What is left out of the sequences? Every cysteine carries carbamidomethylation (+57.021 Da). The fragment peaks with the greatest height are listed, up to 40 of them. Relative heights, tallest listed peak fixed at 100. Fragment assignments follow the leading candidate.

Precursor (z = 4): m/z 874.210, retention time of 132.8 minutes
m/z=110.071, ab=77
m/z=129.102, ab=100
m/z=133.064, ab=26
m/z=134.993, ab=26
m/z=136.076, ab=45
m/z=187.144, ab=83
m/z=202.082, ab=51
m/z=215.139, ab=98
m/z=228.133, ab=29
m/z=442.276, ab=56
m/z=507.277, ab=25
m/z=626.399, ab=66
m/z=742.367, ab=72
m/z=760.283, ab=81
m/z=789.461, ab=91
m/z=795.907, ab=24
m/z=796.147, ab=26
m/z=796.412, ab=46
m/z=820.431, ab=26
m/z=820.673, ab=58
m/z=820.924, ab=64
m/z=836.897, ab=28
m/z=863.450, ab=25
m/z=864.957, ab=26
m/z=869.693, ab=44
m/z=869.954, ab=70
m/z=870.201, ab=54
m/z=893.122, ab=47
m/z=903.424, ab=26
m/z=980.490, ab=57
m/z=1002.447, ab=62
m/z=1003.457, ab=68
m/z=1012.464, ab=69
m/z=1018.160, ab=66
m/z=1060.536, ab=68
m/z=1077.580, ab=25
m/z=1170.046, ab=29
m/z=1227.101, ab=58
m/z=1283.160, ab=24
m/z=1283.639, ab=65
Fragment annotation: 110.071 = immonium H, 136.076 = immonium Y, 187.144 = a2, 215.139 = b2, 442.276 = y4, 507.277 = y9²⁺, 626.399 = y6, 789.461 = y7, 869.693 = precursor-NH3⁴⁺, 1060.536 = y26³⁺, 1170.046 = y19²⁺, 1283.160 = y21²⁺
Peptide matches:
1. TLVKNCIVLIDSTPYRQWYESHYALPLGR via the M+1 peak	90%
Modifications: only the fixed ones
Share of listed intensity explained: 34%
Species: Homo sapiens
Precursor neutral mass: 3492.811 Da (M+1 peak)
Residues whose order the peaks leave open: T1-L2, K4-V8, D11-E20, S21-H22, A24-L25, P26-R29

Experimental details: Biological source: Homo sapiens. The peptides result from digestion with trypsin. Method used for fragmentation: HCD.